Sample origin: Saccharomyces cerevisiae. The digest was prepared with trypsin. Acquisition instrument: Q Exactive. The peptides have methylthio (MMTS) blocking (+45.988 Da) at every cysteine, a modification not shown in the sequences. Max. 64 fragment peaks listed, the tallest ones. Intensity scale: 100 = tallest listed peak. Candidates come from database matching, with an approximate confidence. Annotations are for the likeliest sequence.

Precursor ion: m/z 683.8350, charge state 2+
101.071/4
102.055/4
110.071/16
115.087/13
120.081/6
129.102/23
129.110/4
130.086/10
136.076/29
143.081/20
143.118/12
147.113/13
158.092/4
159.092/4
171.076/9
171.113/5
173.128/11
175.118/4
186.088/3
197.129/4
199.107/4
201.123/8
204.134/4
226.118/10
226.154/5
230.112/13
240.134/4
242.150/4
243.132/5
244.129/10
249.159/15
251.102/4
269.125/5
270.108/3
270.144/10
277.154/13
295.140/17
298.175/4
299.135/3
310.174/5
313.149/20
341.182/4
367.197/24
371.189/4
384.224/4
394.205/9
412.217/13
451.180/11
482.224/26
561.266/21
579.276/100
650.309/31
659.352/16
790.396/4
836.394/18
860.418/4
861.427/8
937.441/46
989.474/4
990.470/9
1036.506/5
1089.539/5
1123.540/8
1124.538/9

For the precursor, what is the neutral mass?
In daltons, 1365.655, from (m/z − 1.00728) × 2.

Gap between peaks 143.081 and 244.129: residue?
Delta = 101.048; match: threonine (T) (residue mass 101.048).

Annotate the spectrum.
y1 147.113
y2 310.174
y3 367.197
y4 482.224
y5 579.276
y6 650.309
y7 836.394
y8 937.441
y9 1036.506
y10 1123.540
b2 143.081
b3 244.129
y1-H2O 129.102
y1-NH3 130.086
b3-H2O 226.118
b4-H2O 313.149
b5-H2O 412.217
a2 115.087
int. VT-CO 173.128
int. VT 201.123
int. PN[Deamidated]G 270.108
Y immonium 136.076
W immonium 159.092
y10 isotope 1124.538

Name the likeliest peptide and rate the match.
{"AATSVTWAPN[Deamidated]GYK": "99%"}

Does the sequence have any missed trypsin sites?
Zero.

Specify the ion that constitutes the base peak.
Peak at m/z 579.276, assigned y5: the last 5 residues (PNGYK), charge 1+.

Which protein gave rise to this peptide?
Actin-related protein 2/3 complex subunit 1 (ARC40, P38328), residues 109 to 121.